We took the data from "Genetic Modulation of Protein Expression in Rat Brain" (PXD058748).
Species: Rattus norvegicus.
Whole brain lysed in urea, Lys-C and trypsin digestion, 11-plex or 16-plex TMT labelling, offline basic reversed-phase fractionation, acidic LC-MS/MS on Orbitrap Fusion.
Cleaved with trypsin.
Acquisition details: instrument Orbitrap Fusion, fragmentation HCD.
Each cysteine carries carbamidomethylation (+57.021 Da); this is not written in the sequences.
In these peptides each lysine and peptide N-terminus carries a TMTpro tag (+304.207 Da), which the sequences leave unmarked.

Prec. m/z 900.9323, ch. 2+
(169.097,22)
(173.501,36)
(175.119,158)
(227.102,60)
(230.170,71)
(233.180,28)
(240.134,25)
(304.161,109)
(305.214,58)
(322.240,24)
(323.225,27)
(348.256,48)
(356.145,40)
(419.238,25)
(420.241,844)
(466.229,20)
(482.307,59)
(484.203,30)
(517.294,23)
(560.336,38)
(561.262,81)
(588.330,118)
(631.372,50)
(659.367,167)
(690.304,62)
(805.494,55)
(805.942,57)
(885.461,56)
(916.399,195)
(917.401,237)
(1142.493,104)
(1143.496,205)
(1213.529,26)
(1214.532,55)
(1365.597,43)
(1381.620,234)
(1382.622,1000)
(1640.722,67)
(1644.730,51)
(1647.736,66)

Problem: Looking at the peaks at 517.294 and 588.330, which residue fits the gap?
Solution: The residue mass of alanine (A) is 71.037, which matches the gap of 71.036.

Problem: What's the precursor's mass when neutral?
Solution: Multiplying (m/z − 1.00728) by 2 gives a neutral mass of 1799.850 Da.

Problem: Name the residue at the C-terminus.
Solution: Residue: arginine (R).

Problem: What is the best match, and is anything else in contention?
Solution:
1. DPAAPEPEEQEER (prob. 99%)

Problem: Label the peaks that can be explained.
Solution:
- PA internal, 169.097
- y1+, 175.119
- PE internal, 227.102
- PAA internal, 240.134
- y2+, 304.161
- cleaved tag, 305.214
- EPE internal, 356.145
- b1+, 420.241
- PAAPE internal, 466.229
- PEEQ internal, 484.203
- b2+, 517.294
- a3+, 560.336
- y4+, 561.262
- b3+, 588.330
- a4+, 631.372
- b4+, 659.367
- y5+, 690.304
- b6+, 885.461
- y7+, 916.399
- y9+, 1142.493
- y10+, 1213.529
- y12+, 1381.620

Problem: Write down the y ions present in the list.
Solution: y1, y2, y4, y5, y7, y9, y10 and y12.

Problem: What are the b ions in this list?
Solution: b1, b2, b3, b4 and b6.